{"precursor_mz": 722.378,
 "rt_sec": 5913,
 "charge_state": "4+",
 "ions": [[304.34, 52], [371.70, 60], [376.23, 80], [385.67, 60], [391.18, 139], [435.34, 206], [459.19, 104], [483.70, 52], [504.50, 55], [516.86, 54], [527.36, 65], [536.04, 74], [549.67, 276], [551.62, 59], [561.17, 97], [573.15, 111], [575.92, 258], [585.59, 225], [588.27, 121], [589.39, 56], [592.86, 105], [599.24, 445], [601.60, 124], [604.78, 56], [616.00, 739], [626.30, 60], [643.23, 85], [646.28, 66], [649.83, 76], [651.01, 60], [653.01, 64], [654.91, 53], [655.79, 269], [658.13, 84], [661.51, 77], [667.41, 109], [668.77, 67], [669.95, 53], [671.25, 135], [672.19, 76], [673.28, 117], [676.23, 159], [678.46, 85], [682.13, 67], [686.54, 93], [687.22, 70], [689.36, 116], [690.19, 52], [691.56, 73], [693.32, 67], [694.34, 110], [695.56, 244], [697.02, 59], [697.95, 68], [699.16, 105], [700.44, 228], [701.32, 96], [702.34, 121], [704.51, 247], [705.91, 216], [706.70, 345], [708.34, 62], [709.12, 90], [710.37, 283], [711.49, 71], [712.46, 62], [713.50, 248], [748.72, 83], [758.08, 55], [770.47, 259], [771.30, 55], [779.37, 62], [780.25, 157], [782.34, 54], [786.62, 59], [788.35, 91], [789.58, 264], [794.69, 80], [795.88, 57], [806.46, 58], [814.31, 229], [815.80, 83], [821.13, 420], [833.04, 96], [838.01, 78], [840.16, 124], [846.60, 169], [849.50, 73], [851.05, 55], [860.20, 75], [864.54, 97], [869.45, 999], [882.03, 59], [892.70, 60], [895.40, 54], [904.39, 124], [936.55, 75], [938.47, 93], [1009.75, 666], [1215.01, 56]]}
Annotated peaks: 304.34: y2 +ER | 391.18: y3 +S | 561.17: y5 +GL | 676.23: y6 +D | 846.60: y8 +GL | 904.39: y18²⁺ | 1009.75: y20²⁺ +PL | 671.25: b4 | 770.47: b5 +V | 435.34: b6²⁺ +V | 575.92: b9²⁺ +PLA | 672.19: b4 isotope
Peptide call: [TMT6plex]-VDK[Acetyl]GVVPLAGTDGETTTQGLDGLSER [99%]
Chemical formula: C119[13C]4H205N32[15N]O46 | Monoisotopic mass: 2885.4821 Da | Cleavages seen: 10 of 25 | From protein: Fructose-bisphosphate aldolase C (ALDOC, P09972) | Protein's organism: Homo sapiens | Precursor neutral mass: 2885.483 Da | Residues whose order the peaks leave open: V1-G4, P7-L8, G10-Q18, G19-L20, G22-L23, E25-R26

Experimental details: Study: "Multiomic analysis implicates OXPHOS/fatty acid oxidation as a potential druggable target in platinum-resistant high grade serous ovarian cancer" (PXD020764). This one is from Homo sapiens. The sample: material: cells; health: high grade serous ovarian cancer; extract: acetyl-lysine peptide enrichment (acetylome); multiplexed conditions: cell line pairs (platinum-sensitive and resistant), carboplatin 8 h, 24 h or vehicle, plus bridge channel. Protease for the digest: trypsin. Spectra from Orbitrap Fusion, fragmentation method CID. Fragment masses are of low resolution, good to about 0.5 m/z.